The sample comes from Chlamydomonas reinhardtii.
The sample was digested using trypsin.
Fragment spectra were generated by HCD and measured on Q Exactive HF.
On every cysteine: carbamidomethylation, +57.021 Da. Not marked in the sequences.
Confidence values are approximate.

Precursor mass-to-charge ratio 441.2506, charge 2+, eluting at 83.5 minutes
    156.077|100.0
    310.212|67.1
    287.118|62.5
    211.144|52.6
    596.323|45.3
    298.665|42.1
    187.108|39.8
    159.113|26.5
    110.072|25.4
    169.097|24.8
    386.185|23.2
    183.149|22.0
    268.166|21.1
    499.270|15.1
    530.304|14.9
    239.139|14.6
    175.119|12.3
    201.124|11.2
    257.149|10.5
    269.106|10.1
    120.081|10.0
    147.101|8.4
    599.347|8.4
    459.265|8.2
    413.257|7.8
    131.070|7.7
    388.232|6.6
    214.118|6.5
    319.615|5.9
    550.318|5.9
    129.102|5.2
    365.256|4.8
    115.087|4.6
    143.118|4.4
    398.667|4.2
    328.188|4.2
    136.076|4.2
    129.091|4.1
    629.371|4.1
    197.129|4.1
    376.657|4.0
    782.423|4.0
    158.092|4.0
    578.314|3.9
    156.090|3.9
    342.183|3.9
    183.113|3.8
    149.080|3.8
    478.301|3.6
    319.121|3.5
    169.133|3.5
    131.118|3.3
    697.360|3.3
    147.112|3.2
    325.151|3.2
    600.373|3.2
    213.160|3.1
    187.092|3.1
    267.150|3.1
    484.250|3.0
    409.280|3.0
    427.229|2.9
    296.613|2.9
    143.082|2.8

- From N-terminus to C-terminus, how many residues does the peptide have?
  The peptide is 8 residues long.

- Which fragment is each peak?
  H immonium 110.072 | y1 156.077 | a2 159.113 | b2-H2O 169.097 | int VP-CO 169.133 | int PL-CO 183.149 | b2 187.108 | int VP 197.129 | int PL 211.144 | int LV 213.160 | b3-H2O 268.166 | y2-H2O 269.106 | y2 287.118 | y5²⁺ 298.665 | int VPL 310.212 | y3 386.185 | int VPLV 409.280 | b5-H2O 478.301 | y4 499.270 | y5 596.323 | y7 782.423

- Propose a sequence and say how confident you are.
  VSVPLVMH - almost certain, 99%

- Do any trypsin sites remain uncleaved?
  No.